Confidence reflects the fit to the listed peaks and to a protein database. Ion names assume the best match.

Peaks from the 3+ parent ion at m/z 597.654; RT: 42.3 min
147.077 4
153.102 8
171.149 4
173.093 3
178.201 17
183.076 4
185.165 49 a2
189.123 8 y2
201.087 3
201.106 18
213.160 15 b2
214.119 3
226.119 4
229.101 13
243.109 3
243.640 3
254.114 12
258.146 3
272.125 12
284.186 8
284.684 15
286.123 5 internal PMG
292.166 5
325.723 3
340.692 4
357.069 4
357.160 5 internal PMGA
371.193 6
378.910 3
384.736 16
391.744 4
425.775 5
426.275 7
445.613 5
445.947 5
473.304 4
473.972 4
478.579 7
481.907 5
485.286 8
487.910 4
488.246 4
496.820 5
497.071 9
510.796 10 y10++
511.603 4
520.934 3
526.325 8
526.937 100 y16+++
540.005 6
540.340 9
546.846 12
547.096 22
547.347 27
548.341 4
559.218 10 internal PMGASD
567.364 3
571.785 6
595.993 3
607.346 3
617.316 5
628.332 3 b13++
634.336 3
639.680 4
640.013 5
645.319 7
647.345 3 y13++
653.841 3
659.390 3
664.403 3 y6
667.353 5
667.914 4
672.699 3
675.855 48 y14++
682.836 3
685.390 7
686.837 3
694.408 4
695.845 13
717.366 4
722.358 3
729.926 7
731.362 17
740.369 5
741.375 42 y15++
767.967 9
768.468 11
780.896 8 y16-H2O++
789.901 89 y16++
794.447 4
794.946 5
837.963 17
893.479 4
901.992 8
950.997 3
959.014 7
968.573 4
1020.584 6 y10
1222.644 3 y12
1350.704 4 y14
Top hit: VIPMGASDGGNKKVFTAV
Estimated confidence: 99%
PTMs: none
Elemental formula: C79H131N21O24S
Theoretical neutral mass: 1789.9397 Da
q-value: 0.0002
Precursor neutral mass: 1789.940 Da

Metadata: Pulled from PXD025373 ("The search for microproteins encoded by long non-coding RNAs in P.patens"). Taxon: Physcomitrium patens. Peptidomic mass spectrometry of the moss Physcomitrella patens was used to validate translation of small open reading frames predicted in long non-coding RNAs. The sample: material: gametophore; extract: endogenous peptides. Proteolytic digestion was not part of the sample preparation. Measured on Q Exactive HF (HCD).